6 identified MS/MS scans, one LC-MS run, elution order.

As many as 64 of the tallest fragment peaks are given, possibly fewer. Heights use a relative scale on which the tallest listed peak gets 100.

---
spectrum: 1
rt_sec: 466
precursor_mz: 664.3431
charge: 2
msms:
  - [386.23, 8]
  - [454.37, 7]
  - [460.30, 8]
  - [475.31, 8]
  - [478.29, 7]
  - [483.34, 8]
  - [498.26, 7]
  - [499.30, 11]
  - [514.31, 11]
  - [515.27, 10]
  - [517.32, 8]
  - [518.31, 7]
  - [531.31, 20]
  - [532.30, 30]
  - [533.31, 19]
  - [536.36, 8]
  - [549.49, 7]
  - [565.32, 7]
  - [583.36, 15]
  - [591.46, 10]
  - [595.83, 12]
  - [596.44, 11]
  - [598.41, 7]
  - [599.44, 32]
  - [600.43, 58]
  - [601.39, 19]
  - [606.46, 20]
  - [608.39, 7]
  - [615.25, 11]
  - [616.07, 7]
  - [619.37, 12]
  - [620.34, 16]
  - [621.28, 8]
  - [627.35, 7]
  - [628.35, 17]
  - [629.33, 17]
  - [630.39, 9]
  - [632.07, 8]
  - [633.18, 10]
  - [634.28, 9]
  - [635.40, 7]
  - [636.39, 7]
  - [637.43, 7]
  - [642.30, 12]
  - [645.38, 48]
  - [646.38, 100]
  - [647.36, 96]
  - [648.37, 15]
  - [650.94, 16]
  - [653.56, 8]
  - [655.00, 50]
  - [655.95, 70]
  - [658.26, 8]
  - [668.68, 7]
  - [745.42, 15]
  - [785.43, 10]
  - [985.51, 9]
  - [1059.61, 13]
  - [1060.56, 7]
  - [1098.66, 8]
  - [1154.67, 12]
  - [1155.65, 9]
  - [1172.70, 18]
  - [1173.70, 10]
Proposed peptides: {"KTLAESDEGKLH": "99%"}
Peak annotations: 386.23 a4 | 454.37 y4 | 565.32 y5-H2O | 583.36 y5 | 600.43 y11^2 | 655.00 p-H2O^2 | 745.42 b7 | 785.43 y7 | 985.51 y9 | 1059.61 b10 | 1060.56 b10 M+1 | 1098.66 y10 | 1154.67 b11-H2O | 1172.70 b11 | 1173.70 b11 M+1

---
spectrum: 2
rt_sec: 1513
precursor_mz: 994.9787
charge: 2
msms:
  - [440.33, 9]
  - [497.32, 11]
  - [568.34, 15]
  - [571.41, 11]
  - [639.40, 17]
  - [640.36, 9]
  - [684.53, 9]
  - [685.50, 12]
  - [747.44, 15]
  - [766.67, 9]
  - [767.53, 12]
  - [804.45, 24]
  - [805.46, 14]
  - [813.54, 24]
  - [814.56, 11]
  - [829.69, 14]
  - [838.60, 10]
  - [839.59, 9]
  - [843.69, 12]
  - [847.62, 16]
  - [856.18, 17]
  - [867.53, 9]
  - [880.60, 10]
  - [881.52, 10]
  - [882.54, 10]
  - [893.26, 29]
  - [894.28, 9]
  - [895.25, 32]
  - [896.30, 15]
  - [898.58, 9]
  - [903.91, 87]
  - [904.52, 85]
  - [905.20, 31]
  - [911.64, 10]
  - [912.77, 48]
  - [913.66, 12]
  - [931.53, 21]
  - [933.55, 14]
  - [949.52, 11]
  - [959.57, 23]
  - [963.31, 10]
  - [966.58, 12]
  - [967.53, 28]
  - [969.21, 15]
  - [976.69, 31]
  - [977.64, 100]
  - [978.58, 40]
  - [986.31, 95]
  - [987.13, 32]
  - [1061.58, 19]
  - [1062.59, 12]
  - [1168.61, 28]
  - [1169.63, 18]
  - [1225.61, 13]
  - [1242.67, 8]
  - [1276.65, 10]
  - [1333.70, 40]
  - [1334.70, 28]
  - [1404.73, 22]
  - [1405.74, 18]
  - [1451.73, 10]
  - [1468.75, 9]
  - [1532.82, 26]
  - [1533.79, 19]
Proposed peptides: {"QQSIGAAGSQKEGPEGANLF": "99%"}
Peak annotations: 440.33 b4-NH3 | 497.32 b5-NH3 | 568.34 b6-NH3 | 639.40 b7-NH3 | 640.36 b7-NH3 M+1 | 685.50 a8 | 747.44 y7 | 804.45 y8 | 805.46 y8 M+1 | 912.77 b19^2 | 933.55 y9 | 986.31 p-H2O^2 | 1061.58 y10 | 1062.59 y10 M+1 | 1168.61 b12-NH3 | 1169.63 b12-NH3 M+1 | 1225.61 b13-NH3 | 1242.67 b13 | 1276.65 y12 | 1333.70 y13 | 1334.70 y13 M+1 | 1404.73 y14 | 1405.74 y14 M+1 | 1451.73 b15-NH3 | 1468.75 b15 | 1532.82 y16 | 1533.79 y16 M+1

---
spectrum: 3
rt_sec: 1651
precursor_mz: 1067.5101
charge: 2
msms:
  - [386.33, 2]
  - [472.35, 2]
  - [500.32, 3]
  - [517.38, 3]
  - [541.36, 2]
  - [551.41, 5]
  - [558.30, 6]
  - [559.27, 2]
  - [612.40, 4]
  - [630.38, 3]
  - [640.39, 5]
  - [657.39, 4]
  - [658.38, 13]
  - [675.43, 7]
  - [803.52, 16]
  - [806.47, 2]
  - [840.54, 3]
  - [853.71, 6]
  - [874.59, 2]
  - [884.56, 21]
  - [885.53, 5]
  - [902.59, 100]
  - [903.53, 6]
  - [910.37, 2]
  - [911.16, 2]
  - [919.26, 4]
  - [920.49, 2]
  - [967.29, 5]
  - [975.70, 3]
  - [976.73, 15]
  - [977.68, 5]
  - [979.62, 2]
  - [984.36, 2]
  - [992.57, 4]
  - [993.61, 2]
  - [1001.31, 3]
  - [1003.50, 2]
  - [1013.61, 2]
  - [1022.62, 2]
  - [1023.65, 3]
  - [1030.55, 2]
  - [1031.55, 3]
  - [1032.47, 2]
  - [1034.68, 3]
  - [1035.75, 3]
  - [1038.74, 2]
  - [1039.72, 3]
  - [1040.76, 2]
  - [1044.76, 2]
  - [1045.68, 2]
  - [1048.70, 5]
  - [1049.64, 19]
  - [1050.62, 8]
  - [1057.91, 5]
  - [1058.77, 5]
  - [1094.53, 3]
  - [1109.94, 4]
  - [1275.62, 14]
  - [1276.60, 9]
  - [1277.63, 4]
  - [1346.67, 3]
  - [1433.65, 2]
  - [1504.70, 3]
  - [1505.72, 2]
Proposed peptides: {"TVILSDASAPGEGEHKIMDY with an M+1 precursor": "99%"}
Peak annotations: 541.36 y4 | 806.47 y6 | 840.54 b9-H2O | 976.73 b19^2 | 992.57 y8 | 993.61 y8 M+1 | 1275.62 y11 | 1276.60 y11 M+1 | 1346.67 y12 | 1433.65 y13 | 1504.70 y14 | 1505.72 y14 M+1

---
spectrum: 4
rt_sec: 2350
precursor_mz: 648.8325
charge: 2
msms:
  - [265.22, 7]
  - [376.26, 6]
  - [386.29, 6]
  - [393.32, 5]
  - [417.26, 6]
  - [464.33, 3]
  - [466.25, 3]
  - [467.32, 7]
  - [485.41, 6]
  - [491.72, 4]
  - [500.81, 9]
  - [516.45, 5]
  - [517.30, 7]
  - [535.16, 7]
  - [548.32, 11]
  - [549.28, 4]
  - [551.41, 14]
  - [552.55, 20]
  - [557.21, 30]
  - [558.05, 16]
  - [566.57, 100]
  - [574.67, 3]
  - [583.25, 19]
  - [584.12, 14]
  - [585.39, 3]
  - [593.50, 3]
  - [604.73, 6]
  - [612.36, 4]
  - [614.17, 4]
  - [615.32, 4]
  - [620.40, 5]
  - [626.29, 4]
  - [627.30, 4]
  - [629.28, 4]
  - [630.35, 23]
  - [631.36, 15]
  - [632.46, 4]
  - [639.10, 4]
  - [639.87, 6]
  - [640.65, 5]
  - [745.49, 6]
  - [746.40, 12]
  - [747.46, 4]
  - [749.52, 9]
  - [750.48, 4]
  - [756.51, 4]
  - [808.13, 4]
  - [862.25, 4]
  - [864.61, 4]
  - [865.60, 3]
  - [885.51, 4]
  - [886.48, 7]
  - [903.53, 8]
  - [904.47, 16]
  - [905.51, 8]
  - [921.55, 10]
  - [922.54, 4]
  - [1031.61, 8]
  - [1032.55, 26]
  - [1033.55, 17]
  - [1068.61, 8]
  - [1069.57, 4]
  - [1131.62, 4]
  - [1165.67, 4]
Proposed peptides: {"MPFGN(deam)VVSAKVF": "98%"}
Peak annotations: 265.22 y2 | 393.32 y3 | 464.33 y4 | 548.32 b5 | 549.28 b5 M+1 | 551.41 y5 | 566.57 b11^2 | 583.25 y11^2 | 629.28 b6-H2O | 630.35 b6-NH3 | 639.87 p-H2O^2 | 746.40 b7 | 747.46 b7 M+1 | 749.52 y7 | 750.48 y7 M+1 | 864.61 y8 | 886.48 b9-H2O | 903.53 y9-H2O | 904.47 b9 | 905.51 b9 M+1 | 921.55 y9 | 922.54 y9 M+1 | 1032.55 b10 | 1033.55 b10 M+1 | 1068.61 y10 | 1069.57 y10 M+1 | 1131.62 b11 | 1165.67 y11

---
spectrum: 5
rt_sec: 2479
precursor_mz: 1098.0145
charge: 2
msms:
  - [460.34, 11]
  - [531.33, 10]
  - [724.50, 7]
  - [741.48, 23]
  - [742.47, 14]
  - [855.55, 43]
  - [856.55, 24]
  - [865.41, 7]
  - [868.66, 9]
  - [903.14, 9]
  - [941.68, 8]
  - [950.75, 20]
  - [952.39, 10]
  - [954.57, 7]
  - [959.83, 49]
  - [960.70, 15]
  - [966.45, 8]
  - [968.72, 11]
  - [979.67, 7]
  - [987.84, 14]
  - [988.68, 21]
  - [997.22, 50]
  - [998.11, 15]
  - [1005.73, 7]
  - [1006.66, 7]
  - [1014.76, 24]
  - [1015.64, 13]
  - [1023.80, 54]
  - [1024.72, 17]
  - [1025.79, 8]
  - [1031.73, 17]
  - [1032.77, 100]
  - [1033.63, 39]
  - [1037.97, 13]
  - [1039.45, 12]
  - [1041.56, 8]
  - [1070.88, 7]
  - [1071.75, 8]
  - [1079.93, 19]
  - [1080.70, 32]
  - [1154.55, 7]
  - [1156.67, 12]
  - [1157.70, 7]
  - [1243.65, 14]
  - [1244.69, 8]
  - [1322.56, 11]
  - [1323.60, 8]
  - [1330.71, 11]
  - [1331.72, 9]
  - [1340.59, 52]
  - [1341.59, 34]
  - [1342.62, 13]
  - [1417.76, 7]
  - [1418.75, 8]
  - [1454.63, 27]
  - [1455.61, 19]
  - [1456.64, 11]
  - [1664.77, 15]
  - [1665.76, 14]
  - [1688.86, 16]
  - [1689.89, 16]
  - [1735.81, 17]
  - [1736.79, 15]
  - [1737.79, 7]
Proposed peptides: {"TSSGSSPSSSSSN(deam)SVNPIASLGAL": "90%"}
Peak annotations: 460.34 y5 | 531.33 y6 | 724.50 y8-NH3 | 741.48 y8 | 742.47 y8 M+1 | 855.55 y9 | 856.55 y9 M+1 | 865.41 b10 | 952.39 b11 | 954.57 y10 | 1039.45 b12 | 1041.56 y11 | 1154.55 b13 | 1156.67 y12 | 1157.70 y12 M+1 | 1243.65 y13 | 1244.69 y13 M+1 | 1322.56 b15-H2O | 1330.71 y14 | 1331.72 y14 M+1 | 1340.59 b15 | 1341.59 b15 M+1 | 1417.76 y15 | 1418.75 y15 M+1 | 1454.63 b16 | 1455.61 b16 M+1 | 1664.77 b18 | 1665.76 b18 M+1 | 1688.86 y18 | 1689.89 y18 M+1 | 1735.81 b19 | 1736.79 b19 M+1

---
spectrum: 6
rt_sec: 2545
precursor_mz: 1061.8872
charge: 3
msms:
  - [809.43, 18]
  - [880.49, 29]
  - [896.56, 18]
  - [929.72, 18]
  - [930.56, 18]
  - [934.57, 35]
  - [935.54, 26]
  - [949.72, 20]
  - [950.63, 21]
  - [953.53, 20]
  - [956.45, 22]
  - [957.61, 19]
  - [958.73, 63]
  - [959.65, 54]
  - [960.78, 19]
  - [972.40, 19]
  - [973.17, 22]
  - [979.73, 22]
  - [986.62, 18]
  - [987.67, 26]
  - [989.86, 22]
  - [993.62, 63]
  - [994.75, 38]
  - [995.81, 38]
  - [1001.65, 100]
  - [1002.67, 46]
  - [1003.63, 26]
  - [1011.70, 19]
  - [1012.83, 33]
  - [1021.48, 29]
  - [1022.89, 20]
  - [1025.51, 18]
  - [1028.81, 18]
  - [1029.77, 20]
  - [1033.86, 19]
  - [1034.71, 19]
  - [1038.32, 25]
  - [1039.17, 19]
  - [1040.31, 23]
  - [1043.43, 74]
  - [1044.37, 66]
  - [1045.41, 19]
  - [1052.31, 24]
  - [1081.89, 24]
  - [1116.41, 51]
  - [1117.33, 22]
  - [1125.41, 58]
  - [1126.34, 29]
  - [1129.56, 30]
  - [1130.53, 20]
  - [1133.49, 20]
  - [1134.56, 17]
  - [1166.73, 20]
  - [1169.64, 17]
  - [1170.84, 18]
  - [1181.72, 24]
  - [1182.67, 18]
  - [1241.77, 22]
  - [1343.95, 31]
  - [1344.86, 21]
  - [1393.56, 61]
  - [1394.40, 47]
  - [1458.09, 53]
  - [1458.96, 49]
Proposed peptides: {"VATNVAARGLDIPEVDLVIQSSPPKDVESY with an M+1 precursor": "90%"}
Peak annotations: 934.57 y8 | 953.53 b10 | 1001.65 y18^2 | 1021.48 y9 | 1038.32 b20^2 | 1081.89 b21^2 | 1125.41 b22^2 | 1181.72 b12 | 1182.67 b12 M+1 | 1343.95 b26^2 | 1393.56 b27^2 | 1458.09 b28^2

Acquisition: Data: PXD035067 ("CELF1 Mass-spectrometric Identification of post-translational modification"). The sample was prepared from Homo sapiens. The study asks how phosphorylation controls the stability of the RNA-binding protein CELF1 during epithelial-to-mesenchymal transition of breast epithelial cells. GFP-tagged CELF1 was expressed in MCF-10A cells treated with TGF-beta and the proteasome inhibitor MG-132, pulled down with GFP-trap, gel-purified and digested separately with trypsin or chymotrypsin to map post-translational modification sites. Conditions of this sample: strain: MCF-10A; material: cells, GFP-CELF1 immunoprecipitate gel band; genotype: overexpression of GFP-tagged wild-type CELF1; extract: chymotrypsin digest. Proteins were subjected to digestion with chymotrypsin. Measured on Orbitrap Fusion Lumos (CID). MS2 resolution: low (0.5 m/z tolerance).